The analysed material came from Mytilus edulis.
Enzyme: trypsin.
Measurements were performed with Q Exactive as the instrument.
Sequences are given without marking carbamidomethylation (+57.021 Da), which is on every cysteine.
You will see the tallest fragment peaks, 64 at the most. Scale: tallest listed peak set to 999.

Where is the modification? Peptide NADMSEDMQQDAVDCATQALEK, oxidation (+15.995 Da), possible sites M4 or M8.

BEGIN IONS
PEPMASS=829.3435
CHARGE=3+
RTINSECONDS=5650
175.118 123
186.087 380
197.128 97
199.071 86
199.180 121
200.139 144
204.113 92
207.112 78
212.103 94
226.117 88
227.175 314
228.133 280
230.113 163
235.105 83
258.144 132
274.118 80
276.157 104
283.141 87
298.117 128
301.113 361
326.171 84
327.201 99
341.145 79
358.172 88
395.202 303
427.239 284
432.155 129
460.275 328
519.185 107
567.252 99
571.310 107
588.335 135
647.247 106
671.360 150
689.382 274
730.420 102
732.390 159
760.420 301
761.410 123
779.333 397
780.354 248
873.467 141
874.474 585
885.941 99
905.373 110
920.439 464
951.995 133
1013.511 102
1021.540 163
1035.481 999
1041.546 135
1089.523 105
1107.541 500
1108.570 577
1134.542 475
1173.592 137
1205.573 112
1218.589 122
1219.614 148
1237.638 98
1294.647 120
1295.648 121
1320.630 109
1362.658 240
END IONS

Localized to M8: NADMSEDM[Oxidation]QQDAVDCATQALEK. The modification must be on M8, not on M4, to fit b4 at 432.155 and b5 at 519.185.

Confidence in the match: 0.98
Marked peaks:
b2 186.087
y2-H2O 258.144
y2 276.157
b3 301.113
b4 432.155
y4 460.275
b5 519.185
y5-NH3 571.310
y5 588.335
y6 689.382
y7 760.420
y14-NH3++ 780.354
y8 920.439
y9 1035.481
y10 1134.542
y11 1205.573